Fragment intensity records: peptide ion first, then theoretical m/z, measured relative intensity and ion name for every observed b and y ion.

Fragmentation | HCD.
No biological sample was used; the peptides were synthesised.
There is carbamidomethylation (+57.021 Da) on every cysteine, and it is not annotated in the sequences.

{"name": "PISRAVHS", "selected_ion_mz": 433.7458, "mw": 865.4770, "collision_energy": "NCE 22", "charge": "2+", "msms": [[106.050, 1, "y1"], [211.144, 9, "b2"], [243.109, 21, "y2"], [328.677, 1, "y6(2+)"], [381.224, 100, "b7(2+)"], [385.219, 2, "y7(2+)"], [569.315, 2, "y5"], [624.383, 38, "b6"], [656.347, 31, "y6"], [761.442, 1, "b7"], [769.432, 11, "y7"]]}

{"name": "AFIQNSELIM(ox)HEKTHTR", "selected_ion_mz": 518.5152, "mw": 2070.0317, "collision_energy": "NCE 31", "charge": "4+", "msms": [[175.119, 20, "y1"], [207.116, 4, "y3(2+)"], [219.113, 66, "b2"], [276.167, 4, "y2"], [321.688, 4, "y5(2+)"], [332.197, 8, "b3"], [386.209, 6, "y6(2+)"], [390.201, 8, "y9(3+)"], [413.226, 9, "y3"], [427.896, 12, "y10(3+)"], [454.738, 18, "y7(2+)"], [499.921, 15, "y12(3+)"], [514.273, 23, "y4"], [528.256, 42, "y8(2+)"], [537.935, 10, "y13(3+)"], [553.612, 31, "b14(3+)"], [574.298, 7, "b5"], [580.621, 10, "y14(3+)"], [584.798, 48, "y9(2+)"], [599.298, 7, "b15(3+)"], [618.316, 14, "y15(3+)"], [641.340, 98, "y10(2+)"], [661.330, 11, "b6"], [705.862, 27, "y11(2+)"], [749.378, 45, "y12(2+)"], [771.411, 14, "y6"], [806.399, 100, "y13(2+)"], [829.914, 14, "b14(2+)"], [870.428, 27, "y14(2+)"], [908.470, 18, "y7"], [1055.505, 7, "y8"]]}

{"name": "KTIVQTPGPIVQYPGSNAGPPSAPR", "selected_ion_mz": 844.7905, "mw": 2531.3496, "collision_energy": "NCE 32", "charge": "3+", "msms": [[175.119, 13, "y1"], [272.172, 15, "y2"], [312.677, 6, "y6(2+)"], [461.771, 9, "b9(2+)"], [518.313, 6, "b10(2+)"], [527.294, 6, "y5"], [554.281, 36, "y12(2+)"], [570.361, 5, "b5"], [624.346, 17, "y6"], [631.877, 3, "b12(2+)"], [635.812, 8, "y13(2+)"], [671.409, 17, "b6"], [681.368, 24, "y7"], [752.405, 10, "y8"], [825.483, 12, "b8"], [931.481, 4, "y19(2+)"], [953.480, 8, "y10"], [1010.501, 14, "y11"], [1107.554, 100, "y12"], [1134.688, 10, "b11"], [1262.747, 5, "b12"], [1270.617, 13, "y13"], [1398.676, 7, "y14"]]}

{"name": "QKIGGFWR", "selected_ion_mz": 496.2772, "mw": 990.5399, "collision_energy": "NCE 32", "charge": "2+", "msms": [[175.119, 10, "y1"], [257.161, 2, "b2"], [361.198, 5, "y2"], [370.245, 6, "b3"], [432.248, 7, "y7(2+)"], [508.267, 4, "y3"], [565.288, 15, "y4"], [622.310, 100, "y5"], [735.394, 100, "y6"], [817.436, 1, "b7"], [863.489, 3, "y7"]]}